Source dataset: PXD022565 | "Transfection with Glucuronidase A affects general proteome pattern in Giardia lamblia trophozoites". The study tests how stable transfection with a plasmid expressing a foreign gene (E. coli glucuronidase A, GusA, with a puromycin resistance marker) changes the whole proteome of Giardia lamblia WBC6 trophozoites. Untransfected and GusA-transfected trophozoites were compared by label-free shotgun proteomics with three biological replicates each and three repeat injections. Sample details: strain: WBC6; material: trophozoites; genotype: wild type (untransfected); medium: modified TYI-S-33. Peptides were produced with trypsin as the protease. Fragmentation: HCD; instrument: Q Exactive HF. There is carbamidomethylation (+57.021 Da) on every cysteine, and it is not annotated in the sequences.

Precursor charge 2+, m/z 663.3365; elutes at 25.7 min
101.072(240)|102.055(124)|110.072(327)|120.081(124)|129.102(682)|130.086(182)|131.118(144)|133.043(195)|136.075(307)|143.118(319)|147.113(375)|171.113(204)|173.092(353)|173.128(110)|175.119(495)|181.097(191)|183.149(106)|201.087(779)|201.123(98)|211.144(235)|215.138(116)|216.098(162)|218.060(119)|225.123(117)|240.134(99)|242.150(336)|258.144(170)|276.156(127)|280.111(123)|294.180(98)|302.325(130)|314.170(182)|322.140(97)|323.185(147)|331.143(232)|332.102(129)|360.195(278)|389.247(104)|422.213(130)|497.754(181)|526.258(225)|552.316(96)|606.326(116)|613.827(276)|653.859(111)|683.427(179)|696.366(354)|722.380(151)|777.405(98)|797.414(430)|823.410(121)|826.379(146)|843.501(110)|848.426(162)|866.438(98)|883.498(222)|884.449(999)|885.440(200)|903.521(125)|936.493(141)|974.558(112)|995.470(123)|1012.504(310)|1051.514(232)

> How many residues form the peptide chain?
12 residues.

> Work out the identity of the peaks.
175.119: y1 +R, 389.247: y3 +TL, 552.316: y4 +Y, 696.366: y6 +GS, 797.414: y7 +T, 884.449: y8 +S, 1012.504: y9 +Q, 201.087: b2 +AE, 314.170: b3 +L, 866.438: y8-H2O, 995.470: y9-NH3, 497.754: y9-H2O^2, 173.092: a2, 101.072: imm Q, 102.055: imm E, 136.075: imm Y

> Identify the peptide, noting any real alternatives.
AELQSTGSYTLR
Match probability: 0.99

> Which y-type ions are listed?
y1, y3, y4, y6, y7, y8 and y9.